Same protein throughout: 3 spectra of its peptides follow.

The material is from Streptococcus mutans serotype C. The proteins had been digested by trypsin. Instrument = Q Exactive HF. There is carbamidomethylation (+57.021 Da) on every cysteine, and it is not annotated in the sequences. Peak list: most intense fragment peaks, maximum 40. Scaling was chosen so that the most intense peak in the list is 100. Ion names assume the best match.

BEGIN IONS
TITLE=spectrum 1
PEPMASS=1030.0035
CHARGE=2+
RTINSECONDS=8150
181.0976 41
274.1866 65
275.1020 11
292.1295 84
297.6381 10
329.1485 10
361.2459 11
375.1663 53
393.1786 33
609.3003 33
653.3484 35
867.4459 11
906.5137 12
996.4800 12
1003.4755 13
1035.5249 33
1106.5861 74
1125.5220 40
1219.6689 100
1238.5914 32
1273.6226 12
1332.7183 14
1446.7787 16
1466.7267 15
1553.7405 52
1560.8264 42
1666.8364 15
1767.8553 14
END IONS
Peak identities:
mz,ion
361.2459,y3
653.3484,y5
867.4459,y7
996.4800,y8
1125.5220,y9
1238.5914,y10
1466.7267,y12
1553.7405,y13
1666.8364,y14
1767.8553,y15
292.1295,b2
393.1786,b3
275.1020,b2-NH3
375.1663,b3-H2O
Proposed peptide: YQTISDLIEEDVYETLK - 0.90
Likely co-fragmented peptide: AVDNVNNIIAEALIGYDVR, 2+, precursor 1030.05. Ions: y2 274.1866, y5 609.3003, y10 1106.5861, y11 1219.6689, y14 1560.8264

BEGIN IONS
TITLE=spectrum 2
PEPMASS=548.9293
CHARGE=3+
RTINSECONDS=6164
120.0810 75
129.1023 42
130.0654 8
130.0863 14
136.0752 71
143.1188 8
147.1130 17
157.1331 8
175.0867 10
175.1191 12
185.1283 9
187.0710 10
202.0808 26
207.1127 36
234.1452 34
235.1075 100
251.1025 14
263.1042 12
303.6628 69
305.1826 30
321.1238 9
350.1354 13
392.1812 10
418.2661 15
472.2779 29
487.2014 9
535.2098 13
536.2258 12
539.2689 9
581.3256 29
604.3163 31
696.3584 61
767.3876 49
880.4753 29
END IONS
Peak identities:
mz,ion
147.1130,y1
234.1452,y2
305.1826,y3
418.2661,y4
581.3256,y5
696.3584,y6
767.3876,y7
880.4753,y8
263.1042,b2
350.1354,b3
535.2098,b5
129.1023,y1-H2O
130.0863,y1-NH3
235.1075,a2
157.1331,internal LA-CO
185.1283,internal LA
187.0710,internal AD
202.0808,internal SN
392.1812,internal DYL
120.0810,immonium F
136.0752,immonium Y
Proposed peptide: DFSNATELADYLASK - 0.99

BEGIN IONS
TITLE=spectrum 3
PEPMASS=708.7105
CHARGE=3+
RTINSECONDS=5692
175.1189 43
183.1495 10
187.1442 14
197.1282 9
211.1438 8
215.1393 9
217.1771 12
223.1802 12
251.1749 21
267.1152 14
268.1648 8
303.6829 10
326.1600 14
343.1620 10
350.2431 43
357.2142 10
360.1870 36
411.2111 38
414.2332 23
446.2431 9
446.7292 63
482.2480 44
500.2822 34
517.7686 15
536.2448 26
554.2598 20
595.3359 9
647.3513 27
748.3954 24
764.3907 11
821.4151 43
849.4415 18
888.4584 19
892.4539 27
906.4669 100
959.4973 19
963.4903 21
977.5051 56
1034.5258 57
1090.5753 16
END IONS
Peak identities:
mz,ion
175.1189,y1
500.2822,y4
647.3513,y5
748.3954,y6
849.4415,y7
906.4669,y8
977.5051,y9
554.2598,b5
326.1600,b6++
764.3907,b7
821.4151,b8
411.2111,b8++
892.4539,b9
446.7292,b9++
963.4903,b10
482.2480,b10++
1034.5258,b11
517.7686,b11++
888.4584,y8-H2O
959.4973,y9-H2O
536.2448,b5-H2O
183.1495,internal PL-CO
211.1438,internal PL
268.1648,internal PLG
Proposed peptide: HTDLSPLGAAALAGTTFPIDR - 0.99

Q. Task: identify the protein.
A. Argininosuccinate lyase (argH, Q8DVX5).

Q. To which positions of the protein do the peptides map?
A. HTDLSPLGAAALAGTTFPIDR (193-213), DFSNATELADYLASK (367-381), YQTISDLIEEDVYETLK (414-430).

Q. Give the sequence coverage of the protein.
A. In residues: 53 of 460, or 12%.